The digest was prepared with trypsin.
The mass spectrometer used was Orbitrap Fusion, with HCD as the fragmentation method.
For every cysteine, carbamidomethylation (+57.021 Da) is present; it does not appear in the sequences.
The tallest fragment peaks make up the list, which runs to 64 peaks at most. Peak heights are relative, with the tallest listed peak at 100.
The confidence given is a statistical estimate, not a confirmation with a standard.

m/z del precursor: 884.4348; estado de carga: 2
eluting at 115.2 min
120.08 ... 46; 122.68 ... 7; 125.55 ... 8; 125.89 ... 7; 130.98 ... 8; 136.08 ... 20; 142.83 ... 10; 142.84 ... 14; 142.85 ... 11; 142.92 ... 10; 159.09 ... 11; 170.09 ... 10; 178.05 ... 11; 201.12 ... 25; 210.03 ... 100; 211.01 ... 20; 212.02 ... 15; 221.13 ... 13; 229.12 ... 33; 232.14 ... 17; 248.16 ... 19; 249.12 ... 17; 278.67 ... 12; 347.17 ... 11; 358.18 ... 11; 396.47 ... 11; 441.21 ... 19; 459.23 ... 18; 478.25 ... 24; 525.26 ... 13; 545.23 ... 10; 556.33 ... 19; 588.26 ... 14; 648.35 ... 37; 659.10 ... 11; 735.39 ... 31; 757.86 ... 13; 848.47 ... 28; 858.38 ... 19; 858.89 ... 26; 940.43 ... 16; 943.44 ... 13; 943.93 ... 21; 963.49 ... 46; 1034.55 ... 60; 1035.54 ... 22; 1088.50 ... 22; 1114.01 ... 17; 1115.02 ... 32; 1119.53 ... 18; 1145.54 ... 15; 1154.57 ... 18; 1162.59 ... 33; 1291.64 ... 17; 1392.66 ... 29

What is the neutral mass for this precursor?
Applying (m/z − 1.00728) × 2 yields 1766.855 Da.

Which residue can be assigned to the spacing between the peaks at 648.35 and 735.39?
Between the peaks lies a gap of 87.04, matching serine (S), for which the residue mass is 87.03.

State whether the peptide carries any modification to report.
The answer is no.

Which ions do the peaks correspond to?
m/z 248.16: y2
m/z 478.25: y4
m/z 648.35: y6
m/z 735.39: y7
m/z 848.47: y8
m/z 963.49: y9
m/z 1162.59: y11
m/z 1291.64: y12
m/z 1392.66: y13
m/z 229.12: b2
m/z 358.18: b3-H2O
m/z 459.23: b4-H2O
m/z 588.26: b5-H2O
m/z 201.12: a2
m/z 221.13: int(FT-CO)
m/z 249.12: int(FT)
m/z 120.08: immonium F

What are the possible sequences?
EVFTEQADLSGITETK
Match confidence: secure

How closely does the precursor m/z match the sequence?
A theoretical m/z of 884.4360 puts the error at -1.3 ppm.

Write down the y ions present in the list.
y2, y4, y6, y7, y8, y9, y11, y12 and y13.

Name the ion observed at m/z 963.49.
The signal at m/z 963.49 is annotated y9: the last 9 residues (DLSGITETK), charge 1+.

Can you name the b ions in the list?
b2.